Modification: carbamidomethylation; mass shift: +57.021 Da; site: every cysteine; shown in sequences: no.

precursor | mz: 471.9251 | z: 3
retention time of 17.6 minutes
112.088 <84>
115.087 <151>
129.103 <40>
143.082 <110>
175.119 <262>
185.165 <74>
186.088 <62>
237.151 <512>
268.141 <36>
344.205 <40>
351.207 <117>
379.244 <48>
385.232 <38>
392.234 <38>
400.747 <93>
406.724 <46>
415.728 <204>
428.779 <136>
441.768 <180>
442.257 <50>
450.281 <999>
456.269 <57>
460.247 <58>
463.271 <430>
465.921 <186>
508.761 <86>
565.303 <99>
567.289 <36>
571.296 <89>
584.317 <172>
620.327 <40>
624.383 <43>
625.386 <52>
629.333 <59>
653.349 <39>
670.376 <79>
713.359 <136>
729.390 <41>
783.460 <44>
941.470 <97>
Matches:
#1 QRLADELDAARR [very strong]
Modifications: none | Elemental formula: C57H100N22O20 | Calculated monoisotopic mass: 1412.7484 Da | Backbone bonds with an ion: 6 of 11 | Protein's organism: Candidatus Nitrospira | Observed mass: 1412.753 Da
Assignments:
112.088 <84> "imm R-NH3"
115.087 <151> "internal AA-CO"
129.103 <40> "unknown"
143.082 <110> "internal AA"
175.119 <262> "y1"
185.165 <74> "unknown"
186.088 <62> "unknown"
237.151 <512> "y4^2+"
268.141 <36> "b2-NH3"
344.205 <40> "unknown"
351.207 <117> "y6^2+"
379.244 <48> "unknown"
385.232 <38> "y3-NH3"
392.234 <38> "unknown"
400.747 <93> "unknown"
406.724 <46> "y7-H2O^2+"
415.728 <204> "y7^2+"
428.779 <136> "unknown"
441.768 <180> "unknown"
442.257 <50> "unknown"
450.281 <999> "unknown"
456.269 <57> "y4-NH3"
460.247 <58> "unknown"
463.271 <430> "unknown"
465.921 <186> "precursor-H2O^3+"
508.761 <86> "y9^2+"
565.303 <99> "y10^2+"
567.289 <36> "b5-NH3"
571.296 <89> "y5-NH3"
584.317 <172> "b5"
620.327 <40> "b11^2+"
624.383 <43> "unknown"
625.386 <52> "unknown"
629.333 <59> "unknown"
653.349 <39> "unknown"
670.376 <79> "unknown"
713.359 <136> "b6"
729.390 <41> "unknown"
783.460 <44> "unknown"
941.470 <97> "b8"

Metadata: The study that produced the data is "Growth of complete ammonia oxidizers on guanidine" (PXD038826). The sample was prepared from Candidatus Nitrospira inopinata. The digesting enzyme was trypsin. The fragmentation method was HCD, and the measurements were made on Q Exactive HF.